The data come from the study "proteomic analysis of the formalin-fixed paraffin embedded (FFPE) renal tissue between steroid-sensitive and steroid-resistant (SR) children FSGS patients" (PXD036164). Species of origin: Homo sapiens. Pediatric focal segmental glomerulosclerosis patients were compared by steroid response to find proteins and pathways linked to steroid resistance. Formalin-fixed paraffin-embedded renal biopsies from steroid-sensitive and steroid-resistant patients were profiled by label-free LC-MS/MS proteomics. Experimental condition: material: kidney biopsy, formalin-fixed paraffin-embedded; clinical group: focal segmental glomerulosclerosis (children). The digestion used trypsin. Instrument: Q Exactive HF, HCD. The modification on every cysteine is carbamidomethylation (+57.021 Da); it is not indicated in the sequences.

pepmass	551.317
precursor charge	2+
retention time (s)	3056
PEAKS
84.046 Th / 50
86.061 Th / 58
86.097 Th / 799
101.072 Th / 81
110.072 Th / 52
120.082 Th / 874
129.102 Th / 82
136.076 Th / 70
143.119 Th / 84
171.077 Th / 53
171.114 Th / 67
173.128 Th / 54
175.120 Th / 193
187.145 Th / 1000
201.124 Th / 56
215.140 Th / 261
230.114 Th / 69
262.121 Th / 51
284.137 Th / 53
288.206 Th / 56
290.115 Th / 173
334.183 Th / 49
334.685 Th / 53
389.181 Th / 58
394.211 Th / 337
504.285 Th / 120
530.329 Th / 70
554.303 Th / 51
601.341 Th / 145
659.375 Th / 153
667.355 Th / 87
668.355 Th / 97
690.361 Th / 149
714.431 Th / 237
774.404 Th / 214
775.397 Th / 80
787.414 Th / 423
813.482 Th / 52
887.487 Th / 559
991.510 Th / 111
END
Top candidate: TILDELIQ(+0.98)R
Est. probability: 95%
Molecular formula: C48H84N12O17 | Calculated mass: 1100.6077 Da | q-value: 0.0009 | Species: Homo sapiens | Order not fixed by the main ion series: T1-I2, L6-Q8
Annotation: 84.05 E-H2O immonium, 86.10 L/I immonium, 175.12 y1, 187.15 a2, 215.14 b2, 530.33 y4, 659.38 y5, 774.40 y6, 887.49 y7